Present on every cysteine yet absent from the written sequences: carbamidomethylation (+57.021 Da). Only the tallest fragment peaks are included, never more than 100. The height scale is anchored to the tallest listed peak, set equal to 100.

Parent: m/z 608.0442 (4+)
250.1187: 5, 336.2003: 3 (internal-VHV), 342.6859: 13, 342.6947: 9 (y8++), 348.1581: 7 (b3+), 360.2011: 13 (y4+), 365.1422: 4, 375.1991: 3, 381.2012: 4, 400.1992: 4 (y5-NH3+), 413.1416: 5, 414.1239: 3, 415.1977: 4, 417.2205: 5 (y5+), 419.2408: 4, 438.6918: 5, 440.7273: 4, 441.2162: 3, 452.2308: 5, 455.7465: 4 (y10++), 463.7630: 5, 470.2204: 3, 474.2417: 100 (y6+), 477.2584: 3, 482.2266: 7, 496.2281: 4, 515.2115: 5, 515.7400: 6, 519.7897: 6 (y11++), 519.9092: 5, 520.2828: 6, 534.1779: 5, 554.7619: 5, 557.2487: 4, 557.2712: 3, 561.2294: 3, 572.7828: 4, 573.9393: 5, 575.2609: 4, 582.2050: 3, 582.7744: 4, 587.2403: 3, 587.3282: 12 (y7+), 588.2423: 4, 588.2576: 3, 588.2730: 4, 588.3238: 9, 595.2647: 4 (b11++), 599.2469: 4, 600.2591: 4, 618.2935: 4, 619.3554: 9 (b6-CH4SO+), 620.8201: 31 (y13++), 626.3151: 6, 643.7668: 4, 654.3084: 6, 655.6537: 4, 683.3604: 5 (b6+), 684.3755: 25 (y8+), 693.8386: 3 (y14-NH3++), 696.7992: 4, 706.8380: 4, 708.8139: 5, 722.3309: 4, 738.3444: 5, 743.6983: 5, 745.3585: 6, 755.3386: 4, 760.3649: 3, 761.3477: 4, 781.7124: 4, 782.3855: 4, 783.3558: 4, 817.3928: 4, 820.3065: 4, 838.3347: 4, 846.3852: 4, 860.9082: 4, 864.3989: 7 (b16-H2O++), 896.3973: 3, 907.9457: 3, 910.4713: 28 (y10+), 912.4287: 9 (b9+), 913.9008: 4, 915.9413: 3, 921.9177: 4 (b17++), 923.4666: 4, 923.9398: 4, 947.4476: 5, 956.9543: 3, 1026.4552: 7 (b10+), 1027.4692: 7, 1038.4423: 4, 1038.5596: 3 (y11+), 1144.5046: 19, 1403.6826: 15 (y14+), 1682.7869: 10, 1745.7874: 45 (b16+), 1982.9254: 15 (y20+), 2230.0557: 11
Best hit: SLM[Oxidation]VHVGGDNYSDKPEPLGGGGAR (prob. 99%)
Elemental formula: C102H161N31O36S; Precursor mass error: +1.5 ppm; Bond coverage: 13 of 23; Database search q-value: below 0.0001; Protein: Superoxide dismutase [Cu-Zn] (sodC, P15453); Stretches of unproven order: S1-M3, H5-V6, G7-D9, S12-D13, P15-E16, G21-R24

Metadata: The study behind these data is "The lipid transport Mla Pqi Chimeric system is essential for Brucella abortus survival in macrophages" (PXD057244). Material from Brucella abortus was analysed. Sample conditions: material: cell lysate; extract: Strep-tag affinity pull-down of MpcA (MagStrep XT beads). The protease here was trypsin. What were the spectra measured on? timsTOF Pro.